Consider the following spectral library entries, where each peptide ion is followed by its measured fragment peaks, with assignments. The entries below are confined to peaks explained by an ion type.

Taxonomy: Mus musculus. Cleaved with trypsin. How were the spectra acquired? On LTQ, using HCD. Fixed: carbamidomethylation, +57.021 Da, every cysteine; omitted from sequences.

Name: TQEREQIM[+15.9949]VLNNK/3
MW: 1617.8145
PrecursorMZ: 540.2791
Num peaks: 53
130.086 17 y1-NH3+
147.112 17 y1+
202.118 5 a2+
212.103 13 b2-H2O+
213.159 5 int VL
219.115 10 int M[+15.9949]V-CO
228.134 11 int LN
229.092 7 int NN
230.113 39 b2+
244.128 14 y2-NH3+
247.111 5 int M[+15.9949]V
261.126 7 int IM[+15.9949]
261.155 42 y2+
335.696 18 y6-CH4SO++
341.144 11 b3-H2O+
358.172 18 y3-NH3+
360.193 12 int IM[+15.9949]V
367.696 7 y6++
375.198 57 y3+
377.676 8 b6-H2O++
386.682 17 b6++
443.224 10 b7++
471.254 6 y4-NH3+
474.238 5 int M[+15.9949]VLN
488.282 69 y4+
498.230 5 b4-NH3+
515.256 17 b4+
518.946 6 precursor-CH4SO+++
519.281 7 precursor-CH4SO+++ 13C
543.252 16 int QERE
570.323 6 y5-NH3+
587.349 60 y5+
598.840 7 y10-CH4SO++
616.301 8 a5+
630.837 6 y10++
644.299 14 b5+
663.362 28 y11-CH4SO++
670.385 38 y6-CH4SO+
686.847 12 y11-NH3++
695.360 48 y11++
717.357 6 y6-NH3+
727.392 5 y12-CH4SO++
734.385 47 y6+
744.361 24 a6+
750.875 12 y12-NH3++
754.345 11 b6-H2O+
759.384 5 y12++
772.356 100 b6+
783.470 8 y7-CH4SO+
847.470 7 y7+
857.447 23 a7+
885.439 20 b7+
1032.476 6 b8+
Chance of being right: 99%